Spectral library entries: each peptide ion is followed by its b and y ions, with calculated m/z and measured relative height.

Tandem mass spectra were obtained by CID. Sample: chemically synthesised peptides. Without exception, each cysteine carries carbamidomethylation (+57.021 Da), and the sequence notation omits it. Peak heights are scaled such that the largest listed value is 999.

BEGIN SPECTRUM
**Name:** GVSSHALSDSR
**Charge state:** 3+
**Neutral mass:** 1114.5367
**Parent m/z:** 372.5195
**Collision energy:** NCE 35
157.0972(75) b2, 175.1190(2) y1
189.0926(1) y3++, 232.6086(9) y4++
234.6137(1) b5++, 244.1292(4) b3
262.1510(39) y2, 270.1323(1) b6++
289.1506(2) y5++, 326.6743(34) b7++
331.1612(1) b4, 377.1779(3) y3
393.1987(9) y7++, 427.7038(13) b9++
436.7147(18) y8++, 464.2100(43) y4
468.2201(1) b5, 471.2198(51) b10++
480.2307(999) y9++, 539.2573(2) b6
577.2940(2) y5, 648.3311(1) y6
652.3413(5) b7, 739.3734(1) b8
785.3900(1) y7, 872.4221(1) y8
END SPECTRUM

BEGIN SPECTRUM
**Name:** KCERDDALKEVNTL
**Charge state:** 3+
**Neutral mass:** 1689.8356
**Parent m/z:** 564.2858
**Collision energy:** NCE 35
233.1496(74) y2, 289.1329(10) b2
345.1554(80) b5++, 347.1925(13) y3
402.6689(264) b6++, 418.1755(14) b3
438.1874(35) b7++, 444.2635(9) y8++
446.2609(13) y4, 494.7295(163) b8++
558.7770(440) b9++, 574.2766(7) b4
575.3035(7) y5, 623.2982(68) b10++
637.3409(30) y11++, 672.8325(246) b11++
689.3035(13) b5, 701.8622(79) y12++
703.3985(60) y6, 729.8539(423) b12++
780.3777(343) b13++, 781.8776(999) y13++
804.3305(24) b6, 816.4825(15) y7
875.3676(12) b7, 887.5197(130) y8
988.4517(47) b8, 1002.5466(28) y9
1116.5466(1) b9, 1117.5735(6) y10
1245.5892(1) b10
END SPECTRUM

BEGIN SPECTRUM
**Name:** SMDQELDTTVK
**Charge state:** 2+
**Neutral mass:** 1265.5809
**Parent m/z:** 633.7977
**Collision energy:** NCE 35
219.0798(140) b2, 246.1812(36) y2
282.1554(3) y5++, 334.1067(127) b3
347.2289(97) y3, 403.2187(6) y7++
448.2766(243) y4, 462.1653(99) b4
467.2480(27) y8++, 524.7615(348) y9++
563.3035(502) y5, 590.2817(76) y10++
591.2079(268) b5, 676.3876(595) y6
704.2920(141) b6, 805.4302(556) y7
819.3189(150) b7, 920.3666(64) b8
933.4888(265) y8, 1021.4142(30) b9
1048.5157(999) y9, 1120.4827(62) b10
1179.5562(1) y10
END SPECTRUM

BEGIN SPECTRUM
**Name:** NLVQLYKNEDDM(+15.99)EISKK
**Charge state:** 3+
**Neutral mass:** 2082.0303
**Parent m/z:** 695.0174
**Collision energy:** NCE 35
228.1343(61) b2, 238.1656(3) y4++
275.2078(22) y2, 327.2027(99) b3
362.2398(26) y3, 376.2046(30) y6++
430.2554(14) b7++, 433.7180(45) y7++
455.2613(65) b4, 475.3239(46) y4
487.2769(19) b8++, 491.2315(38) y8++
568.3453(79) b5, 604.3665(119) y5
609.3117(111) b10++, 612.7743(116) y10++
666.8251(539) b11++, 731.4086(34) b6
740.3428(44) b12++, 751.4019(43) y6
758.3534(999) y12++, 804.8641(104) b13++
814.8954(973) y13++, 859.5036(26) b7
861.4062(85) b14++, 866.4288(65) y7
878.9247(199) y14++, 904.9222(45) b15++
928.4589(789) y15++, 968.9697(29) b16++
973.5466(43) b8, 981.4557(40) y8
985.0010(61) y16++, 1102.5891(24) b9
1110.4983(18) y9, 1217.6161(30) b10
1224.5413(30) y10, 1332.6431(14) b11
1352.6362(1) y11, 1608.7211(1) b13
END SPECTRUM

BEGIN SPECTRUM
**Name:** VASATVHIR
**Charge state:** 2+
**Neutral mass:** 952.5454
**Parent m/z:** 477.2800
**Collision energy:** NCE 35
171.1128(108) b2, 175.1190(73) y1
258.1448(49) b3, 288.2030(104) y2
313.1927(92) y5++, 329.1819(18) b4
333.6821(4) b7++, 348.7112(78) y6++
392.2272(999) y7++, 425.2619(271) y3
427.7458(385) y8++, 430.2296(34) b5
524.3303(212) y4, 529.2980(20) b6
625.3780(319) y5, 666.3569(58) b7
696.4152(129) y6, 779.4410(53) b8
783.4471(436) y7, 854.4843(41) y8
END SPECTRUM

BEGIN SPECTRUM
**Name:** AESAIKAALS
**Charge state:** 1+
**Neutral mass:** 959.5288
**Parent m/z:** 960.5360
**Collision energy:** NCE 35
288.1190(2) b3, 359.1561(23) b4
361.2082(1) y4, 472.2402(106) b5
489.3031(61) y5, 600.3351(38) b6
602.3872(20) y6, 671.3723(207) b7
673.4243(7) y7, 742.4094(377) b8
760.4564(49) y8, 855.4935(999) b9
889.4989(1) y9
END SPECTRUM

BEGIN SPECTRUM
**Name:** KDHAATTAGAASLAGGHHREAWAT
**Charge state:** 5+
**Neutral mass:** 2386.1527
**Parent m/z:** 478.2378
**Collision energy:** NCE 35
175.0923(2) b5+++, 191.0977(12) b3++
191.1026(12) y2, 208.7749(3) b6+++
226.6162(13) b4++, 244.1292(5) b2
262.1348(63) b5++, 266.1364(1) b8+++
285.1436(4) b9+++, 290.8121(3) y7+++
308.8226(41) b10+++, 312.6586(29) b6++
332.5017(79) b11+++, 336.4984(6) y8+++
355.5055(170) y9+++, 361.5124(192) b12+++
363.1825(47) b7++, 367.1850(7) y6++
374.5127(5) y10+++, 381.1881(33) b3
398.7010(172) b8++, 399.2070(157) b13+++
422.8861(335) b14+++, 427.2118(140) b9++
435.7145(203) y7++, 435.8864(203) y12+++
441.8932(42) b15+++, 452.2252(21) b4
462.7303(859) b10++, 464.8971(457) y13+++
488.5761(95) y14+++, 498.2489(360) b11++
504.2439(15) y8++, 506.5867(36) b17+++
512.2552(19) y15+++, 523.2623(46) b5
531.2623(33) y16+++, 532.7546(567) y9++
541.7649(693) b12++, 552.2730(170) b18+++
554.9413(60) y17+++, 561.2654(606) y10++
577.2617(6) y5, 596.7839(999) y11++
598.3069(400) b13++, 604.3067(8) b19+++
622.3065(52) y19+++, 624.3100(16) b6
633.8255(14) b14++, 645.9855(4) y20+++
653.3260(363) y12++, 662.3362(2) b15++
669.6646(2) y21+++, 670.9999(10) b21+++
696.8420(482) y13++, 715.3508(1) y22+++
725.3577(10) b7, 732.3605(66) y14++
733.3628(49) y6, 753.6932(4) y23+++
756.7054(2) b23+++, 759.3764(7) b17++
767.8791(4) y15++, 796.3898(5) y16++
796.3948(5) b8, 827.9059(1) b18++
831.9084(7) y17++, 853.4163(4) b9
870.4217(4) y7, 882.4323(2) y18++
924.4534(3) b10, 968.4746(1) y20++
995.4905(1) b11, 1064.5021(1) y9
1082.5225(1) b12
END SPECTRUM

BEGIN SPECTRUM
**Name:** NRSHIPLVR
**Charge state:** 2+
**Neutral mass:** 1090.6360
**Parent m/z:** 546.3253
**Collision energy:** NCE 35
175.1190(276) y1, 242.6657(38) y4++
248.1248(25) b4++, 271.1513(172) b2
274.1874(59) y2, 304.6668(28) b5++
353.1932(82) b6++, 358.1833(86) b3
387.2714(64) y3, 409.7352(302) b7++
411.2532(999) y7++, 459.2694(218) b8++
484.3242(692) y4, 489.3038(272) y8++
495.2422(175) b4, 597.4083(193) y5
608.3263(662) b5, 705.3791(48) b6
734.4672(255) y6, 818.4631(159) b7
821.4992(683) y7, 917.5316(673) b8
977.6003(7) y8
END SPECTRUM

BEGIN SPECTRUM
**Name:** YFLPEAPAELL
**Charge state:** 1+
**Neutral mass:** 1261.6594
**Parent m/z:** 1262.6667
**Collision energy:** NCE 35
424.2231(5) b3, 445.2657(3) y4
521.2758(6) b4, 542.3184(518) y5
613.3555(208) y6, 721.3555(301) b6
742.3981(3) y7, 839.4509(999) y8
889.4454(36) b8, 952.5350(340) y9
1018.4880(249) b9, 1131.5721(677) b10
END SPECTRUM